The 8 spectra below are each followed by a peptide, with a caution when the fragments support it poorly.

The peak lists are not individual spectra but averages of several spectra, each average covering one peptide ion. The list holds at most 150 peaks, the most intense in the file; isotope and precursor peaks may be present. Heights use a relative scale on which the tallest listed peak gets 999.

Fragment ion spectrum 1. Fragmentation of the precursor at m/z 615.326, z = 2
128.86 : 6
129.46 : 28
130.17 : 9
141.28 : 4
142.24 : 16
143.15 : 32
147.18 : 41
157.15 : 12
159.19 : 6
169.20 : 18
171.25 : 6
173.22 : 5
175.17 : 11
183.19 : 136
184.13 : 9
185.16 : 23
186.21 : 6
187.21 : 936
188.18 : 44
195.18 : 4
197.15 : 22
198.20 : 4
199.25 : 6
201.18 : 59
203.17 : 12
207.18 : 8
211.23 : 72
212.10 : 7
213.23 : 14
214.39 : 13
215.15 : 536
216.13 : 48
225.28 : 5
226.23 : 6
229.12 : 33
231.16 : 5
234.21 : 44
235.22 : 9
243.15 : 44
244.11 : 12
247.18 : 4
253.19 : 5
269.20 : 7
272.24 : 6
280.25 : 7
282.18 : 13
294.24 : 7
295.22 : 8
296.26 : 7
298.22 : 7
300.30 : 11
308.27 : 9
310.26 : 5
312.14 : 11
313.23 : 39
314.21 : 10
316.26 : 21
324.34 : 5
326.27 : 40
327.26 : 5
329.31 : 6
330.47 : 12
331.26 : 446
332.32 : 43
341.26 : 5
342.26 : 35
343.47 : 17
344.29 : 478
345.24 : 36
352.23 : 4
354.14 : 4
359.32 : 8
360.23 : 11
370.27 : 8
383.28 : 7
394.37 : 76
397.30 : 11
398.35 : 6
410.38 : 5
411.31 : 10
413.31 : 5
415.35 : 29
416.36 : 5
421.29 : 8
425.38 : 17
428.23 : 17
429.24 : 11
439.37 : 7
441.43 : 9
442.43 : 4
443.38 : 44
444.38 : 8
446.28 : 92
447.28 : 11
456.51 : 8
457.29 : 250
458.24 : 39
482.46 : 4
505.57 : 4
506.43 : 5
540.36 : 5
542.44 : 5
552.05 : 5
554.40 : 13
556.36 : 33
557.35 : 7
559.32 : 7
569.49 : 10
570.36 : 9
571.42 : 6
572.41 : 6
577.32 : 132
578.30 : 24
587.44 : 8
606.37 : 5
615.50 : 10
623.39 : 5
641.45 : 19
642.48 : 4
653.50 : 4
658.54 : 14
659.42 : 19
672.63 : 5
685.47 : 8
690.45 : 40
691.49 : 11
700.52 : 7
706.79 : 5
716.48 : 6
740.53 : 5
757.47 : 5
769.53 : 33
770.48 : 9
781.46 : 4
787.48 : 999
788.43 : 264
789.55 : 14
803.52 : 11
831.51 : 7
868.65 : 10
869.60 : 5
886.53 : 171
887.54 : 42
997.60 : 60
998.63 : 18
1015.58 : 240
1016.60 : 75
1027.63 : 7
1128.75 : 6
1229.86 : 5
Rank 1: TLEVPIMDPSK
Conf.: 99%
Other candidates: n/a
Fragment assignments: 147.18 is y1+; 187.21 is a2+; 197.15 is b2-H2O+; 215.15 is b2+; 234.21 is y2+; 313.23 is y3-H2O+; 316.26 is a3+; 326.27 is b3-H2O+; 331.26 is y3+; 344.29 is b3+; 394.37 is y7++; 415.35 is a4+; 443.38 is b4+; 444.38 is b4+ 13C; 446.28 is y4+; 447.28 is y4+ 13C; 577.32 is y5+; 578.30 is y5+ 13C; 690.45 is y6+; 691.49 is y6+ 13C; 769.53 is y7-H2O+; 787.48 is y7+; 788.43 is y7+ 13C; 886.53 is y8+; 887.54 is y8+ 13C; 997.60 is y9-H2O+; 998.63 is y9-H2O+ 13C; 1015.58 is y9+; 1016.60 is y9+ 13C

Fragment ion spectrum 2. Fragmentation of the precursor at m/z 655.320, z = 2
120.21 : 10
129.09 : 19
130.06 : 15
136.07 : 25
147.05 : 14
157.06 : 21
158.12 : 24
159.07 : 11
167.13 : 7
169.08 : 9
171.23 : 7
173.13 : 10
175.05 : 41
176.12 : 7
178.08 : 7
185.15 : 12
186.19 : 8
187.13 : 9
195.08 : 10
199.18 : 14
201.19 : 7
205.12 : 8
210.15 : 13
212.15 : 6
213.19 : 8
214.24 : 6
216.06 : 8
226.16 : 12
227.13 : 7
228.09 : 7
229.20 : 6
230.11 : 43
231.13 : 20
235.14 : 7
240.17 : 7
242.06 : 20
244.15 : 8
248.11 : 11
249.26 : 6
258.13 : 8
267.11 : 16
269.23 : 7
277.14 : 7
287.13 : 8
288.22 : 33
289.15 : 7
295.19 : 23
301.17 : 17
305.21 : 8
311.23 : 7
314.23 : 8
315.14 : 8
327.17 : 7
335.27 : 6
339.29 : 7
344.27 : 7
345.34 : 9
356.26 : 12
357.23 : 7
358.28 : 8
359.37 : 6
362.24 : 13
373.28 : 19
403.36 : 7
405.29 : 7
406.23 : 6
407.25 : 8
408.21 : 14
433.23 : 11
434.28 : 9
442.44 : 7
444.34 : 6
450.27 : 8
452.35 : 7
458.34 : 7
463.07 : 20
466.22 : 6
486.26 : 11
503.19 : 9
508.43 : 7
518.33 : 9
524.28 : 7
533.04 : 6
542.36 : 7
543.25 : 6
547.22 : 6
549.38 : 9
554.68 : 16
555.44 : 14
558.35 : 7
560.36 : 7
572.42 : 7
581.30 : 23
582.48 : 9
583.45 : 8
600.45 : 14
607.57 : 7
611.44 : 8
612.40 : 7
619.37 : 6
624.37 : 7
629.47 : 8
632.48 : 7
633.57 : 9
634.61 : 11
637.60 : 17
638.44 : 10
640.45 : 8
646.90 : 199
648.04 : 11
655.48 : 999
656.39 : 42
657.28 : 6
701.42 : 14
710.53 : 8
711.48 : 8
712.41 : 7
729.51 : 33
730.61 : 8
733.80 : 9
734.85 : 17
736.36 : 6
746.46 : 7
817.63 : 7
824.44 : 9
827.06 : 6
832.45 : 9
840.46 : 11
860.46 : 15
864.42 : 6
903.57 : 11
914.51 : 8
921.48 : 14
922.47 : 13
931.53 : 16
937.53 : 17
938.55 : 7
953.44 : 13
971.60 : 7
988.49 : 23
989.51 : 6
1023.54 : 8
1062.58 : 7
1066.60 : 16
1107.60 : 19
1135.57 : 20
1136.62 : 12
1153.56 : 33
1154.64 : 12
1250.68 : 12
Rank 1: RSEINEMAGFR
Conf.: 99%
Other candidates: n/a
Fragment assignments: 120.21 is immonium F; 129.09 is a1+; 157.06 is y1-H2O+; 158.12 is y1-NH3+; 175.05 is y1+; 226.16 is b2-H2O+; 244.15 is b2+; 305.21 is y2-NH3+; 362.24 is y3-NH3+; 373.28 is b3+; 433.23 is y4-NH3+; 450.27 is y4+; 458.34 is a4+; 581.30 is y5+; 582.48 is y5+ 13C; 600.45 is b5+; 729.51 is b6+; 730.61 is b6+ 13C; 824.44 is y7+; 860.46 is b7+; 931.53 is b8+; 937.53 is y8+; 938.55 is y8+ 13C; 988.49 is b9+; 989.51 is b9+ 13C; 1066.60 is y9+; 1107.60 is a10+; 1135.57 is b10+; 1136.62 is b10+ 13C; 1153.56 is y10+; 1154.64 is y10+ 13C

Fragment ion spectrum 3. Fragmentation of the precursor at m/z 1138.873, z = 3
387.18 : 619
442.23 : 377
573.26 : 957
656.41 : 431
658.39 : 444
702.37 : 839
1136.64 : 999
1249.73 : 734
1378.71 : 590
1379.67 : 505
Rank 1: SSVQEELNNTQDMLQGYVELYNYSLSYVK
Conf.: 60%
Other candidates: n/a
Fragment assignments: 1136.64 is y9+; 1249.73 is y10+; 1378.71 is y11+; 1379.67 is y11+ 13C

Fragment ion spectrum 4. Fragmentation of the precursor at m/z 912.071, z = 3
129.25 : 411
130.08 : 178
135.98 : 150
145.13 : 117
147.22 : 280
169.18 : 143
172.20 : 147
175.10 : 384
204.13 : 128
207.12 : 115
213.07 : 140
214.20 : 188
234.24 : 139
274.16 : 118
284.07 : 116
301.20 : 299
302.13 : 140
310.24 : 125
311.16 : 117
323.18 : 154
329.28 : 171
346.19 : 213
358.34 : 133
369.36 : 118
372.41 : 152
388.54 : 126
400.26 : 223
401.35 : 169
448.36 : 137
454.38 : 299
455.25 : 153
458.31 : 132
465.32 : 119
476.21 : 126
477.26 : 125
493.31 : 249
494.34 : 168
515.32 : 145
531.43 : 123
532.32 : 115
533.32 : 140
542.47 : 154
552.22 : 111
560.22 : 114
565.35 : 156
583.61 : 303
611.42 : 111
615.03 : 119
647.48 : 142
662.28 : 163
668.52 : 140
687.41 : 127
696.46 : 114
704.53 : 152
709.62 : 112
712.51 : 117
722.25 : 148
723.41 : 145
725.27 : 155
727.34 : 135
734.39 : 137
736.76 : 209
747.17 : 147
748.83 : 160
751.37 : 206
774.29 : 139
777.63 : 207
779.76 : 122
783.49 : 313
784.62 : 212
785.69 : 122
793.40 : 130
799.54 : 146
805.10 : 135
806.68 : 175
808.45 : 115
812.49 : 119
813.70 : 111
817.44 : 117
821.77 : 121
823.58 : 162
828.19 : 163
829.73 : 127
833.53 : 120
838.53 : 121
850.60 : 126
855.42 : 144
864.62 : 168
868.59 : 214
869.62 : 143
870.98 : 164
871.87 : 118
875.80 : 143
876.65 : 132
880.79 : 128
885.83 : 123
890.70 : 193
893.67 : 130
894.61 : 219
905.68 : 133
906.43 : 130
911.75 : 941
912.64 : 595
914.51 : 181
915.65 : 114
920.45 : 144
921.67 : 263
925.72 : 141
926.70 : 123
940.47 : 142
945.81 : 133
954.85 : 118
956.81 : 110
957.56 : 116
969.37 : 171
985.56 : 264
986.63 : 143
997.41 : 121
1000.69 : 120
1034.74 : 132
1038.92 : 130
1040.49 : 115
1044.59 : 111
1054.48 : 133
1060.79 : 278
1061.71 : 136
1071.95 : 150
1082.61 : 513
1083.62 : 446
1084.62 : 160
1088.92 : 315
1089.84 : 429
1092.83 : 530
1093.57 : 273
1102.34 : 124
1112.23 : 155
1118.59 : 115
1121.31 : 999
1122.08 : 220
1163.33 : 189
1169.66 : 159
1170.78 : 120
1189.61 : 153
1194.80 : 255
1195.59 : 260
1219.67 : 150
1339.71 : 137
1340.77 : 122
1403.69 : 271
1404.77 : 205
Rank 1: SSGN[Deamidated]FGPSSATSHLSM[Oxidation]SPAMSLEGSYK
Conf.: 99%
Other candidates: n/a
Fragment assignments: 129.25 is y1-H2O+; 147.22 is y1+; 175.10 is b2+; 214.20 is b3-H2O+; 310.24 is y2+; 454.38 is y4+; 533.32 is b6-H2O+; 565.35 is y5-H2O+; 696.46 is y6+; 783.49 is y7+; 870.98 is y16++; 914.51 is y8+; 915.65 is y8+ 13C; 921.67 is y17++; 985.56 is y9+; 986.63 is y9+ 13C; 1000.69 is y19++; 1082.61 is y10+; 1083.62 is y10+ 13C; 1092.83 is y21++; 1121.31 is y22++; 1169.66 is y11+; 1170.78 is y11+ 13C; 1194.80 is y23++; 1403.69 is y13+; 1404.77 is y13+ 13C

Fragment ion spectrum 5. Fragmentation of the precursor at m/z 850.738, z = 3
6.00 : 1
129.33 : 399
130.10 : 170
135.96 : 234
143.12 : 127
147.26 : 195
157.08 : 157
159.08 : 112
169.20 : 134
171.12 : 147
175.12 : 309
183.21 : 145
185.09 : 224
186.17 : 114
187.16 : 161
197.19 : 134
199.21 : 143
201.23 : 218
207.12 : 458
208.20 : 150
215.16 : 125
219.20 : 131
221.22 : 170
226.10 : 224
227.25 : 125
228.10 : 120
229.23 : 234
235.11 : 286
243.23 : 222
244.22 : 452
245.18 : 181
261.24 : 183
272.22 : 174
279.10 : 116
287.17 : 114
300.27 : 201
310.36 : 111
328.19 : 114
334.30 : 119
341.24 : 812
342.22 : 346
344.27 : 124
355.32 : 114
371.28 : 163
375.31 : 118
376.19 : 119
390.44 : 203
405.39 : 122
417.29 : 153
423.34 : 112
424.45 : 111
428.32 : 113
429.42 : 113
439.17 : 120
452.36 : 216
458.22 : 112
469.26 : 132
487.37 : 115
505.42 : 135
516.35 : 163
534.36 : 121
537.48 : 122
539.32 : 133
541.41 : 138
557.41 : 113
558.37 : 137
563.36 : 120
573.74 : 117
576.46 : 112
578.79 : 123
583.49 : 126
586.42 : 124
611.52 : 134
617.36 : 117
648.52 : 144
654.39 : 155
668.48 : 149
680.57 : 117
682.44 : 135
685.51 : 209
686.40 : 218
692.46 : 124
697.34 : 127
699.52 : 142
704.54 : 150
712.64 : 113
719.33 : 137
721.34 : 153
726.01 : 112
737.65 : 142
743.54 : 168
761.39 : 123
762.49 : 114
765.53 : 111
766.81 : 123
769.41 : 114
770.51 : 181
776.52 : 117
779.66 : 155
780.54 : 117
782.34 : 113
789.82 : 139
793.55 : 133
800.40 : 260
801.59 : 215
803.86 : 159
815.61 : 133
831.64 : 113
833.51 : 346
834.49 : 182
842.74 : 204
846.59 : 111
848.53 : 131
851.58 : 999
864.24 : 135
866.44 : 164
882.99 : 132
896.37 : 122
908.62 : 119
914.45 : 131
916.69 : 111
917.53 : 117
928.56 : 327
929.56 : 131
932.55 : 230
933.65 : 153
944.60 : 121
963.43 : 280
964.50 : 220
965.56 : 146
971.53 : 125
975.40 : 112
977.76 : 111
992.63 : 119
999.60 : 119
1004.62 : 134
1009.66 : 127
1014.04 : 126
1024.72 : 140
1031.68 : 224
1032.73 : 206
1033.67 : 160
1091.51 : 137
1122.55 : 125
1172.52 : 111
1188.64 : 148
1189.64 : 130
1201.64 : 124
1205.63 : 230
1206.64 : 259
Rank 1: SFVEALDAIDNGINQYDTDQPPK
Conf.: 99%
Other candidates: n/a
Fragment assignments: 207.12 is a2+; 235.11 is b2+; 244.22 is y2+; 341.24 is y3+; 469.26 is y4+; 534.36 is b5+; 782.34 is y7-H2O+; 800.40 is y7+; 833.51 is b8+; 834.49 is b8+ 13C; 928.56 is b9-H2O+; 929.56 is b9-H2O+ 13C; 963.43 is y8+; 964.50 is y8+ 13C; 1091.51 is y9+; 1205.63 is y10+

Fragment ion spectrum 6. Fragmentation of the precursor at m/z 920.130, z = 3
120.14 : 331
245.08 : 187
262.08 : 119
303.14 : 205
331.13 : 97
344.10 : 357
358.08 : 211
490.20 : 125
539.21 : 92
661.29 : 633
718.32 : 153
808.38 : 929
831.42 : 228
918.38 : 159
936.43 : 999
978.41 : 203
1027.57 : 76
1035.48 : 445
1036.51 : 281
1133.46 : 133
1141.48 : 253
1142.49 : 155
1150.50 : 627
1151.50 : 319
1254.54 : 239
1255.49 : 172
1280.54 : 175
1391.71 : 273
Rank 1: VEDLFNLM[Oxidation]YIILQDVQFTEQQR
Conf.: 99%
Other candidates: n/a
Fragment assignments: 120.14 is immonium F; 303.14 is y2+; 331.13 is y5++; 344.10 is b3+; 490.20 is b8++; 661.29 is y5+; 718.32 is b6+; 808.38 is y6+; 831.42 is b7+; 936.43 is y7+; 978.41 is b8+; 1035.48 is y8+; 1036.51 is y8+ 13C; 1133.46 is y9-NH3+; 1141.48 is b9+; 1142.49 is b9+ 13C; 1150.50 is y9+; 1254.54 is b10+; 1255.49 is b10+ 13C; 1391.71 is y11+

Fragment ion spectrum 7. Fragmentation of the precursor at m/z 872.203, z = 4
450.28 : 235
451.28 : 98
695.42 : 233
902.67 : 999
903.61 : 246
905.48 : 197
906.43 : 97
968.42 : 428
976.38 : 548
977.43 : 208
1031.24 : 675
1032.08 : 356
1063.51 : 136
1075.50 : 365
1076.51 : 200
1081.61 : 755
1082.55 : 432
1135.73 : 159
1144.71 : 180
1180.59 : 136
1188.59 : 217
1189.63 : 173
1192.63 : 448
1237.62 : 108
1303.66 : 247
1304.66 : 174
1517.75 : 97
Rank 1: SWDGPKPISIVGSTGSIGTQTLDIVAENPDKFR
Conf.: 90%
Other candidates: n/a
Fragment assignments: 450.28 is y3+; 451.28 is y3+ 13C; 902.67 is y16++; 905.48 is y7+; 906.43 is y7+ 13C; 968.42 is b9+; 976.38 is y8+; 977.43 is y8+ 13C; 1031.24 is y19++; 1063.51 is b10-H2O+; 1075.50 is y9+; 1076.51 is y9+ 13C; 1081.61 is y20++ or b10+; 1144.71 is y22-H2O++; 1180.59 is b11+; 1188.59 is y10+; 1189.63 is y10+ 13C; 1237.62 is b12+; 1303.66 is y11+; 1304.66 is y11+ 13C; 1517.75 is y13+

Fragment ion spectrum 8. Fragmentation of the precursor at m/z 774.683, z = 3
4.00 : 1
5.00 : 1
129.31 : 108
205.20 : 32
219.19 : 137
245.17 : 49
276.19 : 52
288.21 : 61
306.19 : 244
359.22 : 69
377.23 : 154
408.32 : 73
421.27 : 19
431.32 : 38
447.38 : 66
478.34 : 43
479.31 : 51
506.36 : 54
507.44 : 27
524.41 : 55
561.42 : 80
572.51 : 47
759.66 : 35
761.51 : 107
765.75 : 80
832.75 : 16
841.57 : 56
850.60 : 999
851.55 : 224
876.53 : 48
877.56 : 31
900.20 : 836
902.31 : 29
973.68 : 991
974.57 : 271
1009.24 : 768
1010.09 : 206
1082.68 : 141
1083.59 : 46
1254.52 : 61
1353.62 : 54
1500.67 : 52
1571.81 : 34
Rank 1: TGFAFVYMEDERDAEDAISR
Conf.: 90%
Other candidates: n/a
Fragment assignments: 245.17 is y2-NH3+; 288.21 is b3-H2O+; 306.19 is b3+; 359.22 is b4-H2O+; 377.23 is b4+; 506.36 is b5-H2O+; 524.41 is b5+; 561.42 is y5+; 761.51 is y7+; 841.57 is y14-H2O++; 850.60 is y14++; 876.53 is y8+; 877.56 is y8+ 13C; 900.20 is y15++; 973.68 is y16++; 1009.24 is y17++; 1082.68 is y18++

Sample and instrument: The biological material was derived from Zea mays. The experiment used HCD for fragmentation. Low-resolution MS/MS; allow 0.5 m/z on fragment masses.